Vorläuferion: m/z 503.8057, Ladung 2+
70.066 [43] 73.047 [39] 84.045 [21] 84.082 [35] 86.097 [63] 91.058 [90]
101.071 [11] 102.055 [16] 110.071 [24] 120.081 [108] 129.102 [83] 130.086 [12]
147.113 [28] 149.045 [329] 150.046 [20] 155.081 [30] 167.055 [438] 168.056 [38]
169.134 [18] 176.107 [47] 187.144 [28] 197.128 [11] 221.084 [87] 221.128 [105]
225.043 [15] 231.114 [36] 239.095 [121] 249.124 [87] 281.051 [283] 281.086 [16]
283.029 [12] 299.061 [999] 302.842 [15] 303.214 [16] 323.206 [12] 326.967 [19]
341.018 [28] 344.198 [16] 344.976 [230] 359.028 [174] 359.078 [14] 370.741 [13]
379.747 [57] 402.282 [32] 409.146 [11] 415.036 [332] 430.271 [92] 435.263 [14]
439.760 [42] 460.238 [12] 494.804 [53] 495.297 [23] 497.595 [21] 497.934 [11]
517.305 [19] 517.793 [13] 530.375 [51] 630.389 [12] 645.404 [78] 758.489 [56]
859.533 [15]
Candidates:
* FTIDKVRK - confident, 99%
Modifications: none
Molecular formula: C46H79N13O12
Calculated monoisotopic mass: 1005.5971 Da
Precursor mass error: -0.3 ppm
Cleavages seen: 7 of 7
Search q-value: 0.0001
Taxon: Mus musculus
Measured neutral mass: 1005.597 Da
Peak labels:
  84.08 imm(K-NH3)
  86.10 imm(L/I)
  120.08 imm(F)
  129.10 y1-H2O
  130.09 y1-NH3
  147.11 y1
  221.13 a2
  231.11 b2-H2O
  249.12 b2
  303.21 y2
  323.21 y5++
  344.20 b3-H2O
  370.74 y6-H2O++
  379.75 y6++
  402.28 y3
  430.27 y7++
  494.80 p-H2O++
  495.30 p-NH3++
  530.38 y4
  645.40 y5
  758.49 y6
  859.53 y7

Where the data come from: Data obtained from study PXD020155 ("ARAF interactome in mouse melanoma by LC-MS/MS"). The sample originates from Mus musculus. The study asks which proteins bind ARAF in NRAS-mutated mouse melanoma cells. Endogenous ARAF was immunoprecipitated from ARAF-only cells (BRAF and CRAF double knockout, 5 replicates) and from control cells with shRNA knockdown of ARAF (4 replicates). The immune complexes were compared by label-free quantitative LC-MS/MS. Protein cleavage by trypsin. Fragmentation by HCD; spectra measured on Q Exactive HF-X.